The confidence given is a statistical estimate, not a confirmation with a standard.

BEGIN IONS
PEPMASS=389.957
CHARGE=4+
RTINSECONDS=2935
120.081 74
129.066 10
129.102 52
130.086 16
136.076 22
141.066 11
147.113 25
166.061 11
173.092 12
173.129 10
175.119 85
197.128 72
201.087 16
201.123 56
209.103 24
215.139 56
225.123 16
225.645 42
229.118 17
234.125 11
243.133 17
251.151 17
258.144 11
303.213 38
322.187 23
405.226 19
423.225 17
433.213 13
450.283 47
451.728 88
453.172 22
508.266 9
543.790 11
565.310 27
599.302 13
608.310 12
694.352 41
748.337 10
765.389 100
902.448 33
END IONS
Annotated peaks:
120.081 F immonium
173.092 internal EA-CO
175.119 y1
201.087 internal EA
201.123 a2
209.103 internal HA
215.139 internal EL-CO
225.123 internal EL-H2O
225.645 y3^2
229.118 b2
243.133 internal EL
251.151 internal LH
303.213 y2
322.187 internal ALH
423.225 b8-H2O^2
450.283 y3
451.728 y7^2
453.172 internal HAED
508.266 y8^2
543.790 y9^2
565.310 y4
599.302 y10-H2O^2
608.310 y10^2
694.352 y5
765.389 y6
902.448 y7
Peptide call: VELEALHAEDFKR (near certain, 99%)
Mods: none; Chemical formula: C69H109N19O22; Bond coverage: 11 of 12; Observed mass: 1555.799 Da; Order taken from the database: V1-E2

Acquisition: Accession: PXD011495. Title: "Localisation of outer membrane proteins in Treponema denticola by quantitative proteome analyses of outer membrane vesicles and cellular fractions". The biological material was derived from Treponema denticola ATCC 35405. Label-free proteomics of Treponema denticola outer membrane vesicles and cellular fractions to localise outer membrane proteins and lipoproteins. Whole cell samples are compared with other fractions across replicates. Conditions of this sample: strain: ATCC 35405. Peptides were generated by digestion with trypsin. Instrument | Q Exactive.